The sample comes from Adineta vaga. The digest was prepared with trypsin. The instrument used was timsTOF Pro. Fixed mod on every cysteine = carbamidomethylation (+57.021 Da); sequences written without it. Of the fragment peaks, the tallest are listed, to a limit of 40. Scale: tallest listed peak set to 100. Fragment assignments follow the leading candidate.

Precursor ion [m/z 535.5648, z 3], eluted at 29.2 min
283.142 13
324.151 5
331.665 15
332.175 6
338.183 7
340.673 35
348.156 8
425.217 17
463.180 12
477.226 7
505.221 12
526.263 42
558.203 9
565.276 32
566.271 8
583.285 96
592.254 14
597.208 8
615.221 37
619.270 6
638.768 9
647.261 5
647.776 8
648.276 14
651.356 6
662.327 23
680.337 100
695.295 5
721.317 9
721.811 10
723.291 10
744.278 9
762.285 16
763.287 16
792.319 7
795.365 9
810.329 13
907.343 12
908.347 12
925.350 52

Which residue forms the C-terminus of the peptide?
Arginine, i.e. R.

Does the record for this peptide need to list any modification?
No, nothing to report.

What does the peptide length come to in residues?
It has 14 residues.

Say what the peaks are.
y2 +YR 338.183, y3 +S 425.217, y4 +T 526.263, y5 +G 583.285, y6 +P 680.337, y6^2 340.673, y7 +D 795.365, y11^2 619.270, y12^2 +G 647.776, y13^2 +F 721.317, b4 505.221, b5 +S 592.254, b6 +M 723.291, b7 +S 810.329, b8 +D 925.350, b8^2 463.180, y5-H2O 565.276, y6-H2O 662.327, y6-H2O^2 331.665, y12-H2O^2 638.768, b7-H2O 792.319, b8-H2O 907.343, a2 283.142, a4 477.226, a6 695.295, b8-H2O isotope 908.347

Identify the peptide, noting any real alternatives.
1. YFGHSMSDPGTSYR [confident]

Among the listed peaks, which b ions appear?
b4, b5, b6, b7 and b8.

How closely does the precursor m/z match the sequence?
The error is 0.0 ppm, given a calculated m/z of 535.5648.